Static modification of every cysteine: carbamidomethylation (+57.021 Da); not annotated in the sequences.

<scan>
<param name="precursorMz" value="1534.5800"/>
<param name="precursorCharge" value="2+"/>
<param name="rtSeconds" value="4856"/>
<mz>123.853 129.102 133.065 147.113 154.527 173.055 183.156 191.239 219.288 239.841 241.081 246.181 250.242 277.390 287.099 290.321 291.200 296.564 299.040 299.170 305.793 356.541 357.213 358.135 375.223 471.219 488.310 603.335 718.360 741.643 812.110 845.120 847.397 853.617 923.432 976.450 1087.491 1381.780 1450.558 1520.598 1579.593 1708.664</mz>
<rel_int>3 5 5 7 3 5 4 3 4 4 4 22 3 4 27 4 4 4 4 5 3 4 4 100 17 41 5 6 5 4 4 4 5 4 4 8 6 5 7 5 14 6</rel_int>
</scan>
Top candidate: (carb)-ENAIEDEEEEEEEDDDEEEDDLEVK
Estimated confidence: very high
Elemental formula: C120H178N28O66
Calculated mass: 3067.1433 Da
Error: +0.7 ppm
Explained intensity: 73%
Source protein: Protein disulfide-isomerase A4 (PDIA4, P13667)
Protein positions: 35-59
Precursor neutral mass: 3067.145 Da
Fragment annotation: 129.10 -> y1-H2O+, 147.11 -> y1+, 173.06 -> b1+, 246.18 -> y2+, 287.10 -> b2+, 299.17 -> internal NAI, 357.21 -> y3-H2O+, 358.14 -> b3+, 375.22 -> y3+, 471.22 -> b4+, 488.31 -> y4+, 603.34 -> y5+, 718.36 -> y6+, 847.40 -> y7+, 976.45 -> y8+, 1087.49 -> y9-H2O+, 1450.56 -> y12+, 1708.66 -> y14+

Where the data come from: Sample: Homo sapiens. Tissue lysis, tryptic digestion, phosphopeptide enrichment, LC-MS/MS on a Q Exactive. Experimental condition: method: Q Exactive. The protease used was trypsin. For these spectra the fragmentation method was HCD.